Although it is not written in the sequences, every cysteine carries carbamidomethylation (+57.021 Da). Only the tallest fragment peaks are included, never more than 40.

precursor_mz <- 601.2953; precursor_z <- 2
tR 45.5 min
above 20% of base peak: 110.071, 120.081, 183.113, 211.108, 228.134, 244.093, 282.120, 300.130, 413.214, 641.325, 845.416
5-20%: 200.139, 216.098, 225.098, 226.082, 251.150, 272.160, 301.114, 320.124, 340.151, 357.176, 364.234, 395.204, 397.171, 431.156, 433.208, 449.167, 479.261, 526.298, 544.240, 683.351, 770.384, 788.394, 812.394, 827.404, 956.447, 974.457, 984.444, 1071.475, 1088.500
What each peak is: {"imm. H": 110.07, "imm. F": 120.08, "a2": 200.14, "b2-NH3": 211.11, "int NE-CO": 216.10, "int HS": 225.10, "int NE-H2O": 226.08, "b2": 228.13, "int NE": 244.09, "int LH": 251.15, "y3-H2O": 282.12, "y3": 300.13, "int NEG": 301.11, "int GFD": 320.12, "b3-NH3": 340.15, "b3": 357.18, "int LLH": 364.23, "y4-H2O": 395.20, "b4-NH3": 397.17, "y4": 413.21, "int GFDL": 433.21, "int EGFD": 449.17, "int DLLH": 479.26, "y5": 526.30, "b5-NH3": 544.24, "y6": 641.33, "y7-H2O": 770.38, "y7": 788.39, "y8-H2O": 827.40, "y8": 845.42, "y9-H2O": 956.45, "y9": 974.46, "y10-NH3": 1071.48, "y10": 1088.50}
Top candidate: INEGFDLLHSG - high, 99%
Elemental formula: C53H80N14O18; Error: -1.2 ppm

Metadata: The sample was sourced from Homo sapiens. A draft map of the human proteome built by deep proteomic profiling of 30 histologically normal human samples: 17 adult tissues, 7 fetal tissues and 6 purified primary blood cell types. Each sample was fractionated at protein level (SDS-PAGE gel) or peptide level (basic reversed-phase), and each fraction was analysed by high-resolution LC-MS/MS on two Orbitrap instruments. Sample details: clinical group: histologically normal; time: adult; material: liver; extract: basic reversed-phase peptide fractionation; method: basic reversed-phase fractionation, LTQ Orbitrap Velos; fraction: 25. The technique used to fragment the peptides was HCD.